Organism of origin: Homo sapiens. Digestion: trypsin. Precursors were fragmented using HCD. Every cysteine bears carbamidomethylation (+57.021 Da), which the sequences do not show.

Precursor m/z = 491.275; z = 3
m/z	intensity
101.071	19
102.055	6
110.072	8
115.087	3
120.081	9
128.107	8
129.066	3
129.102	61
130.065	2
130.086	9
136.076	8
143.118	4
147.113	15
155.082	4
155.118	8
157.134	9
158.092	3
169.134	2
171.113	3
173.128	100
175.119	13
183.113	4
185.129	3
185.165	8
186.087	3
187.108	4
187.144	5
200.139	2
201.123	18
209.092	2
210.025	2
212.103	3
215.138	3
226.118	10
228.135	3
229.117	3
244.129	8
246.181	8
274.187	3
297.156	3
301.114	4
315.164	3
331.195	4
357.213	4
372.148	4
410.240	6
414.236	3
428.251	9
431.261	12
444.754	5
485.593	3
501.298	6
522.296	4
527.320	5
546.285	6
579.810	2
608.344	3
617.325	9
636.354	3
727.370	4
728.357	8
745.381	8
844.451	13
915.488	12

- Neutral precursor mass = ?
  1470.803 Da, obtained as 3 × (m/z − 1.00728).

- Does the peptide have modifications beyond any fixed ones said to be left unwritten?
  No, none.

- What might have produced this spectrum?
  TVLDKAVQADGQVK
Probability: 99%
Also possible: none found

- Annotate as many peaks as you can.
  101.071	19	imm(Q)
102.055	6	?
110.072	8	?
115.087	3	?
120.081	9	?
128.107	8	?
129.066	3	?
129.102	61	y1-H2O
130.065	2	?
130.086	9	y1-NH3
136.076	8	?
143.118	4	int AV-CO
147.113	15	y1
155.082	4	?
155.118	8	?
157.134	9	?
158.092	3	int GQ-CO
169.134	2	?
171.113	3	int AV
173.128	100	a2
175.119	13	?
183.113	4	b2-H2O
185.129	3	?
185.165	8	?
186.087	3	int GQ
187.108	4	?
187.144	5	?
200.139	2	int KA
201.123	18	b2
209.092	2	?
210.025	2	?
212.103	3	?
215.138	3	?
226.118	10	?
228.135	3	int VQ
229.117	3	int LD
244.129	8	int DK
246.181	8	y2
274.187	3	?
297.156	3	?
301.114	4	int DGQ
315.164	3	int DKA
331.195	4	?
357.213	4	y3-NH3
372.148	4	int QADG
410.240	6	?
414.236	3	y4-NH3
428.251	9	b8(2+)
431.261	12	y4
444.754	5	?
485.593	3	?
501.298	6	?
522.296	4	y10(2+)
527.320	5	?
546.285	6	y5
579.810	2	y11(2+)
608.344	3	?
617.325	9	y6
636.354	3	y12(2+)
727.370	4	y7-H2O
728.357	8	y7-NH3
745.381	8	y7
844.451	13	y8
915.488	12	y9

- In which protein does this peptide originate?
  Programmed cell death 6-interacting protein (PDCD6IP, Q8WUM4), residues 497 to 510.

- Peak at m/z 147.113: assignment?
  The ion y1 gives the peak at m/z 147.113; it corresponds to the last residue (K), charge 1+.